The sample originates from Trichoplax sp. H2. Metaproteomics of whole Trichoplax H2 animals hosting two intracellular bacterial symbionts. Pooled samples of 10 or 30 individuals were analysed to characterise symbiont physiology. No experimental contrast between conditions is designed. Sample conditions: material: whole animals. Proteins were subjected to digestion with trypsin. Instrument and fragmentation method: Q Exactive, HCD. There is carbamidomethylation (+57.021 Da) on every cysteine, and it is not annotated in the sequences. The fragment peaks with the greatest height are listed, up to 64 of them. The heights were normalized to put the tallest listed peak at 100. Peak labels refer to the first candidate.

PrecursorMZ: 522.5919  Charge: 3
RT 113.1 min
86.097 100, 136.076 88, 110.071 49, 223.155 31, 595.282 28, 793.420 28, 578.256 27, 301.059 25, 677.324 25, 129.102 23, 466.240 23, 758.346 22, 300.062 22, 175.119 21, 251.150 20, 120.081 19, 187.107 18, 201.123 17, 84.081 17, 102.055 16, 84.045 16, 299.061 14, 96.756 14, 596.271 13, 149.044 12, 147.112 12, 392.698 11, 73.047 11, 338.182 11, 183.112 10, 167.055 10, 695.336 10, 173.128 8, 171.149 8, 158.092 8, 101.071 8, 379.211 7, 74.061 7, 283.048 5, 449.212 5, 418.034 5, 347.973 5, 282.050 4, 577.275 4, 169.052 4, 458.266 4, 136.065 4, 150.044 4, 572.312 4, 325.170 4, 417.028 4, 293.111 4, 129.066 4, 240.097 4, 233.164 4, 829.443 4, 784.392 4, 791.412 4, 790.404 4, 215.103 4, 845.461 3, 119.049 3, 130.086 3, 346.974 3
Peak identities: 175.119 y1 +R, 338.182 y2 +Y, 466.240 y3 +Q, 595.282 y4 +E, 758.346 y5 +Y, 596.271 b5, 695.336 b6 +V, 158.092 y1-NH3, 577.275 y4-H2O, 449.212 b4-H2O, 578.256 b5-H2O, 677.324 b6-H2O, 790.404 b7-H2O, 102.055 a1, 201.123 a2, 293.111 YE internal, 74.061 imm(T), 84.045 imm(E-H2O), 86.097 imm(L/I), 101.071 imm(Q), 110.071 imm(H), 136.076 imm(Y), 791.412 b7-H2O+i
Ranking:
- EVTHEVLYEQYR, 99%
Modified residues: none | Elemental formula: C70H104N18O23 | Theoretical neutral mass: 1564.7522 Da | Backbone bonds with an ion: 7 of 11 | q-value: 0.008 | Protein match: Septin (TRIADDRAFT_50746, B3S5G8) | Residues: 291-302 | Neutral mass: 1564.754 Da